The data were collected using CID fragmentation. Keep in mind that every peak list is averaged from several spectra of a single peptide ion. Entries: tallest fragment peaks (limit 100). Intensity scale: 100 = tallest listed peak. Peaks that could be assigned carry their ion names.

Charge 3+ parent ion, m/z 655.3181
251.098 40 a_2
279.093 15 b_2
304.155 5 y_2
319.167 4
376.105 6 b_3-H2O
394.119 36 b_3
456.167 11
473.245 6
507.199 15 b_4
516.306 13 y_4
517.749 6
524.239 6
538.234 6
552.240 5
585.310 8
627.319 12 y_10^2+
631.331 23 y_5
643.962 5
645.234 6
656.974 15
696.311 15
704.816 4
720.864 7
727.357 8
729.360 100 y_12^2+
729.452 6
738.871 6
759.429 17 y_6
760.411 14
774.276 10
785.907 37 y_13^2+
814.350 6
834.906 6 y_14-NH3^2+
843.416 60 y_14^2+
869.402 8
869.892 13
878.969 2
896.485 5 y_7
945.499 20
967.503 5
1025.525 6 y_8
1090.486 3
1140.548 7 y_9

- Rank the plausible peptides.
  - DYDLFGLDEHKDVLER (prob. 0.99)

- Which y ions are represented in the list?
  y2, y4, y5, y6, y7, y8, y9, y10, y12, y13 and y14.

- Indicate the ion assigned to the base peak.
  The peak at m/z 729.360 is the ion y_12^2+, which here means the last 12 residues (FGLDEHKDVLER), charge 2+.

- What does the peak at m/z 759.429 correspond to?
  m/z 759.429 corresponds to y_6, i.e. the last 6 residues (KDVLER), charge 1+.